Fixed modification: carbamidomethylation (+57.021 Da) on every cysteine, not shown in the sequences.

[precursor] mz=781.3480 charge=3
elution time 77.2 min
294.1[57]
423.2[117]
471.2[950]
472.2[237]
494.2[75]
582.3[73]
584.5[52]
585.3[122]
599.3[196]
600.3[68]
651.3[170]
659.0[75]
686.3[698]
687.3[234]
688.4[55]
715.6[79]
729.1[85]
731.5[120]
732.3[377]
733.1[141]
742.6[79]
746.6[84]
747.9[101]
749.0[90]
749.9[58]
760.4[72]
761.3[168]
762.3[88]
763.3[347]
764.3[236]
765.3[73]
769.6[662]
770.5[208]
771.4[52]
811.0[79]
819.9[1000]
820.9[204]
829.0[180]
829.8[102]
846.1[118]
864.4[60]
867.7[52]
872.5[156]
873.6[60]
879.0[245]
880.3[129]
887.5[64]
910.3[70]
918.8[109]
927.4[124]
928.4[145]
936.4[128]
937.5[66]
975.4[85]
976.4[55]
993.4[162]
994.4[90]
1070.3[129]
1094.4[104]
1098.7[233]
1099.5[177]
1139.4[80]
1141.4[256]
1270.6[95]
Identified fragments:
mz,ion
471.2,y4
599.3,y5 +Q
686.3,y6 +S
659.0,y12^2
732.3,y13^2 +F
879.0,b7
1139.4,b9 +FL
729.1,b12^2 +DDS
829.0,b14^2 +TV
872.5,b15^2 +S
936.4,b16^2 +Q
1098.7,b19^2 +PNL
582.3,y5-NH3
928.4,b8-H3PO4
819.9,b14-H2O^2
887.5,b16-H3PO4^2
927.4,b16-H2O^2
472.2,y4 13C
600.3,y5 13C
687.3,y6 13C
Shortlist:
1) YSSCS[Phospho]TIFLDDSTVSQPNLK (very low)
2) YS[Phospho]SCSTIFLDDSTVSQPNLK (very low)
3) YSS[Phospho]CSTIFLDDSTVSQPNLK (very low)
4) YSSCST[Phospho]IFLDDSTVSQPNLK (very low)
From protein: Cyclin-Y (Ccny, Q8BGU5)
Protein's organism: Mus musculus
Observed mass: 2341.022 Da

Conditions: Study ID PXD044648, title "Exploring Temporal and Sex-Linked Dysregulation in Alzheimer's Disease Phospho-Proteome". The sample derives from Mus musculus. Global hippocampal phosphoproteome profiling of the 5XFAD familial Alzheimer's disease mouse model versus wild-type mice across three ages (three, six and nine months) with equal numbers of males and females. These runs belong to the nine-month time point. Recorded for this sample: material: hippocampus; time: 9 months of age; extract: TiO2-enriched phosphopeptides. Protease: trypsin. Instrument: LTQ Orbitrap Elite; fragmentation: CID. Fragment masses are of low resolution, good to about 0.5 m/z.